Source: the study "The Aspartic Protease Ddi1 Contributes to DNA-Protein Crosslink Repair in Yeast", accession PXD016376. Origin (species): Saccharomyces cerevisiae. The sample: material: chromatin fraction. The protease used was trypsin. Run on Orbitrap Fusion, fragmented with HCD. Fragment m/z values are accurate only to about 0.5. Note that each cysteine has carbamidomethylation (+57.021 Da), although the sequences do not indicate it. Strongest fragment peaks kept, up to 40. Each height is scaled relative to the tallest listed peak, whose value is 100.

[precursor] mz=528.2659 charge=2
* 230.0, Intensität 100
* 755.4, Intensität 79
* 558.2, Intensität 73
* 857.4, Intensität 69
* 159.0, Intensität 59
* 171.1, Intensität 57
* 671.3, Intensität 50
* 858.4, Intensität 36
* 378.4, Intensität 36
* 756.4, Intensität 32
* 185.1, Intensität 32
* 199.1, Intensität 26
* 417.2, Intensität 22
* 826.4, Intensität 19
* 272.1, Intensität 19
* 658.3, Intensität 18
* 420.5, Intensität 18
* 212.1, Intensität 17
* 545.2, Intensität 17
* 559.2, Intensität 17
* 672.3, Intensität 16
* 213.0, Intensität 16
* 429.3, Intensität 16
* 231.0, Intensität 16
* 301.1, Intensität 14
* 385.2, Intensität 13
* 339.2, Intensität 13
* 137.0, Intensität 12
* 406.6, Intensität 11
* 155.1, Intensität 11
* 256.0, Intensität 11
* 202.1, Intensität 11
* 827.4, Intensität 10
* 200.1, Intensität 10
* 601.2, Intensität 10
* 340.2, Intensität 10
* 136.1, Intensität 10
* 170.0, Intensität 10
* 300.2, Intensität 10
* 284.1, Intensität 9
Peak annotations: y1 (155.1), y3 (417.2), y4 (545.2), y5 (658.3), y6 (755.4), y6 2+ (378.4), y7 (826.4), b2 (230.0), b3 (301.1), y1-H2O (137.0), b2-H2O (212.1), b3-NH3 (284.1), a2 (202.1), y6 isotope (756.4), y7 isotope (827.4)
Peptide call: DNAPLQFDK(+8.01), probability 99%
Monoisotopic mass: 1054.5175 Da | Backbone bonds with an ion: 6 of 8 | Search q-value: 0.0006 | Source protein: DNA-directed RNA polymerase I subunit RPA34 (RPA34, P47006) | Protein positions: 127-135 | Precursor neutral mass: 1054.517 Da